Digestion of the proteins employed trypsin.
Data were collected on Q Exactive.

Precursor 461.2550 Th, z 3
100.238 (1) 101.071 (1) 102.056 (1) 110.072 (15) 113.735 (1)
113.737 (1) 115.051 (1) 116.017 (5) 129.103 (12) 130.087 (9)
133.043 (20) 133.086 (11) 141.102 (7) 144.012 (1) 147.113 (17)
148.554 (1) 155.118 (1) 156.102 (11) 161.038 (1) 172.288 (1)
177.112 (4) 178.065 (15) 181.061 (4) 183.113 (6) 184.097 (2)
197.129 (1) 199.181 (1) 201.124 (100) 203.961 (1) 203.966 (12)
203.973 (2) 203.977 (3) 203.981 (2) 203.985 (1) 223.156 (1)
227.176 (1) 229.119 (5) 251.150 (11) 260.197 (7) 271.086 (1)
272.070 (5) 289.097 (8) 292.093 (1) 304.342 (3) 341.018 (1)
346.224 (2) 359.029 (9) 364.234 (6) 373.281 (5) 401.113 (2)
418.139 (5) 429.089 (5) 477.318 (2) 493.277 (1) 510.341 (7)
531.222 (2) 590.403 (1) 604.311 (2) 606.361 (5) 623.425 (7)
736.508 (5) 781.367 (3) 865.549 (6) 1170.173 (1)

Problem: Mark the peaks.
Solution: 101.071 is imm. Q | 102.056 is imm. E | 110.072 is imm. H | 129.103 is y(1)-H2O | 130.087 is y(1)-NH3 | 133.043 is imm. C(cam) | 147.113 is y(1) | 199.181 is int. II-CO | 201.124 is a(2) | 223.156 is int. IH-CO | 227.176 is int. II | 229.119 is b(2) | 251.150 is int. IH | 260.197 is y(2) | 289.097 is int. C[Carbamidomethyl]Q | 364.234 is int. IIH | 373.281 is y(3) | 418.139 is int. C[Carbamidomethyl]QE | 477.318 is int. IIHL | 493.277 is int. EIIH | 510.341 is y(4) | 531.222 is int. IC[Carbamidomethyl]QE | 623.425 is y(5) | 736.508 is y(6) | 865.549 is y(7)

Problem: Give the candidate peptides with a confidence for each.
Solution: DIC[Carbamidomethyl]QEIIHLLK (0.99)

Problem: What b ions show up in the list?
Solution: b2.

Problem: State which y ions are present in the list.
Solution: y1, y2, y3, y4, y5, y6 and y7.

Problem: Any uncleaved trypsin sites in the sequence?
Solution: No missed sites.

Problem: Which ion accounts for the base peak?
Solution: m/z 201.124 is identified as a(2), representing the first 2 residues (DI), charge 1+, minus CO.